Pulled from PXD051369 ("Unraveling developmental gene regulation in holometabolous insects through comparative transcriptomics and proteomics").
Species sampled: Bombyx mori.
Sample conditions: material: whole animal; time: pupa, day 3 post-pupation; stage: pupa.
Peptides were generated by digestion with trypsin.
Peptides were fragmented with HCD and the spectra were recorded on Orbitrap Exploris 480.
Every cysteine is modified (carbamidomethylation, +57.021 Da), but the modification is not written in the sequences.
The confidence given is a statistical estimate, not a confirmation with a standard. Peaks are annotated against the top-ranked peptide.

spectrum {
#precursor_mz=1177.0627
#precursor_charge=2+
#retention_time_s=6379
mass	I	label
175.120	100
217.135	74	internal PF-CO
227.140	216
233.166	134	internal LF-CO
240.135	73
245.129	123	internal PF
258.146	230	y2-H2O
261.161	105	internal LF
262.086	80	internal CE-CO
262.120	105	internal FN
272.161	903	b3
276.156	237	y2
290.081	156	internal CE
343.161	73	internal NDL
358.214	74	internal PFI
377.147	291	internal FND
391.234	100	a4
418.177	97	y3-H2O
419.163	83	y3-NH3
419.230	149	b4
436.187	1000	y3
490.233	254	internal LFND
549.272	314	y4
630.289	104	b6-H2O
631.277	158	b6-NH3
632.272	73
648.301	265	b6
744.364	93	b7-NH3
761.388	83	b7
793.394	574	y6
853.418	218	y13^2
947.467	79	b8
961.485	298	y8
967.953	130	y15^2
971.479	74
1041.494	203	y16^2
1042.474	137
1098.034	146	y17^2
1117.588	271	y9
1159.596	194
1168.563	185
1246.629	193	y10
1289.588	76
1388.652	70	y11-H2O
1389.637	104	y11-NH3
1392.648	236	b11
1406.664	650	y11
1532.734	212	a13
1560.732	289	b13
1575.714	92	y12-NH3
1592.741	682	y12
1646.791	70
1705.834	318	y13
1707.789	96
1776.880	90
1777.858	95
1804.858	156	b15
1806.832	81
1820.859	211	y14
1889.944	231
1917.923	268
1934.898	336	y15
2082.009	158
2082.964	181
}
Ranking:
- SALFNDLWCERPAPFICEK - secure, 99%
Formula: C106H157N27O30S2 | Theoretical neutral mass: 2352.1031 Da | Species: Bombyx mori